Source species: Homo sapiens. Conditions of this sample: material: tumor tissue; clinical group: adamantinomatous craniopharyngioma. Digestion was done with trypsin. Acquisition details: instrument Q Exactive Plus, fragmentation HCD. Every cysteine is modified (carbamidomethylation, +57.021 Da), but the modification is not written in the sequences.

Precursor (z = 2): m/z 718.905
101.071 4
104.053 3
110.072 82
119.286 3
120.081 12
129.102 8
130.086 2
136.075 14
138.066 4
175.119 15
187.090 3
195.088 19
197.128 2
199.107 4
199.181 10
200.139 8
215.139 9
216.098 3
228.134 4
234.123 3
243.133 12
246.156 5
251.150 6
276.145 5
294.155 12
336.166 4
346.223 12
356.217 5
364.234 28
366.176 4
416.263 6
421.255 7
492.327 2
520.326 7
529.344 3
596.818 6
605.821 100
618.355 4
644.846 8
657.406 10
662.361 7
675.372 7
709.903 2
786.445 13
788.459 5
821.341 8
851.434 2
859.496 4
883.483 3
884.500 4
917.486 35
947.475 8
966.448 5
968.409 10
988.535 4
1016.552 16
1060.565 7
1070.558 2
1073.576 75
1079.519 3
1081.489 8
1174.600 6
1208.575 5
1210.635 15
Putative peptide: LLHGVMEQLGIAR - confident
Modifications: none
Monoisotopic mass: 1435.7970 Da
Bonds covered: 11 of 12
From protein: Neuroendocrine protein 7B2 (SCG5, P05408)
Location: 43-55
Organism: Homo sapiens
Measured neutral mass: 1435.795 Da
Order not shown by the fragments: G10-I11
What each peak is: 605.82: y11++; 110.07: imm. H; 1073.58: y10; 917.49: y8; 364.23: b3; 195.09: internal-HG; 1016.55: y9; 1210.64: y11; 175.12: y1; 786.45: y7; 294.16: internal-HGV; 346.22: b3-H2O; 199.18: a2; 657.41: y6; 1060.57: b10-H2O; 421.26: b4; 662.36: y12++; 520.33: b5; 596.82: y11-H2O++; 416.26: y4; 251.15: internal-LH; 246.16: y2; 101.07: imm. Q; 529.34: y5; 104.05: imm. M; 709.90: precursor-H2O++; 492.33: a5